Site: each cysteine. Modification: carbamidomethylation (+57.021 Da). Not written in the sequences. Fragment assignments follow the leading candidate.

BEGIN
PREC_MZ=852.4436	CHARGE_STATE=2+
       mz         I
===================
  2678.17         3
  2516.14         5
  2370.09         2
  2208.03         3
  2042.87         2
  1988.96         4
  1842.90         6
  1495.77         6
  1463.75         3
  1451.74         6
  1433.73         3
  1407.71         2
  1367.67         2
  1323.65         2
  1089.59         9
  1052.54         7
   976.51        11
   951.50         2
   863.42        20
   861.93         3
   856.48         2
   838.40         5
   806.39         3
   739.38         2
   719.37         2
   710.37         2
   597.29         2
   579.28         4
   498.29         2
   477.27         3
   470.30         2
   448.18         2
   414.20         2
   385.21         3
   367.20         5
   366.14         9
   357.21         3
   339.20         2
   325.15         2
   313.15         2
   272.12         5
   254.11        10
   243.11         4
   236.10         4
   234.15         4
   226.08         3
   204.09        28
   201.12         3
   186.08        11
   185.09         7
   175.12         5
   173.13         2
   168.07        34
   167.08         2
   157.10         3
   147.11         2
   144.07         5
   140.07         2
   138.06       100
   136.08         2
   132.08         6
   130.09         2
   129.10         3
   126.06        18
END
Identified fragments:
| m/z | ion |
|---|---|
| 129.10 | y1-H2O |
| 130.09 | y1-NH3 |
| 147.11 | y1 |
| 234.15 | y2 |
| 477.27 | y5 |
| 597.29 | b6-H2O |
| 710.37 | b7-H2O |
| 719.37 | y7 |
| 806.39 | y8 |
| 863.42 | y9 |
| 976.51 | y10 |
| 1089.59 | y11 |
First choice: ETPSSILLGSNQGSVSK
Reliability: probable
Modified residues: none
Molecular formula: C71H122N20O28
Precursor mass error: -0.6 ppm
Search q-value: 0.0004

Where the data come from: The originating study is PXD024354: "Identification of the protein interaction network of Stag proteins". The sample was prepared from Homo sapiens. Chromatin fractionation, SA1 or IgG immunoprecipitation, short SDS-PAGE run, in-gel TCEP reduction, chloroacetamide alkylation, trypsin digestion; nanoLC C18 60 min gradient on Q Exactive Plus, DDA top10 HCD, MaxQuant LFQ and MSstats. The sample: strain: HCT116 RAD21-mAID-mClover OsTIR1; material: chromatin-bound protein immunoprecipitate. The digesting enzyme was trypsin. These are deconvoluted peaks, so an ion of higher charge, the precursor included, can appear at its 1+ m/z.